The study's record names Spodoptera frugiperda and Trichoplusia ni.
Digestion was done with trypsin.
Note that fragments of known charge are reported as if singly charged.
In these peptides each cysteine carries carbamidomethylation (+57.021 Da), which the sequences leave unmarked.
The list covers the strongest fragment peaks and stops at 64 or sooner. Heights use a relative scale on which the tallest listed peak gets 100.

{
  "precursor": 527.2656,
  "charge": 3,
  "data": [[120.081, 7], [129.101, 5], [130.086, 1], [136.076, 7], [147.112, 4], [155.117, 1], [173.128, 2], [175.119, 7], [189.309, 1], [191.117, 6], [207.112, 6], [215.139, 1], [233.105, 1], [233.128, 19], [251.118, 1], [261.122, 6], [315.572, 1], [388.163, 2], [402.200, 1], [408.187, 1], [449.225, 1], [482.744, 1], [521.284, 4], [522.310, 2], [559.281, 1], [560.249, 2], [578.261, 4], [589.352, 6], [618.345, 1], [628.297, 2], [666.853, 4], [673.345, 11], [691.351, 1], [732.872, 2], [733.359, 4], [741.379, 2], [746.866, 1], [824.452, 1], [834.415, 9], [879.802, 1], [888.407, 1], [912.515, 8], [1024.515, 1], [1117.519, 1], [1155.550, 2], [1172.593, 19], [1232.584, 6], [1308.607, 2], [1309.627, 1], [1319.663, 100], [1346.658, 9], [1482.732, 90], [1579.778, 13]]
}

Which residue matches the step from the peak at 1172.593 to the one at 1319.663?
The residue matching the gap of 147.070 is phenylalanine (F), residue mass 147.068.

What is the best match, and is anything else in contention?
PYFMEAYRPIHR, 99%

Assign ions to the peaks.
120.08 is F immonium, 136.08 is Y immonium, 175.12 is y1, 233.13 is a2, 261.12 is b2, 408.19 is b3, 521.28 is y8^2+, 522.31 is y4, 578.26 is b9^2+, 732.87 is y11-18^2+, 733.36 is y11-17^2+, 824.45 is y6-17, 912.52 is y7, 1024.52 is y8-17, 1155.55 is b9, 1172.59 is y9, 1319.66 is y10, 1482.73 is y11, 1579.78 is prec

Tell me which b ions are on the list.
b2, b3 and b9.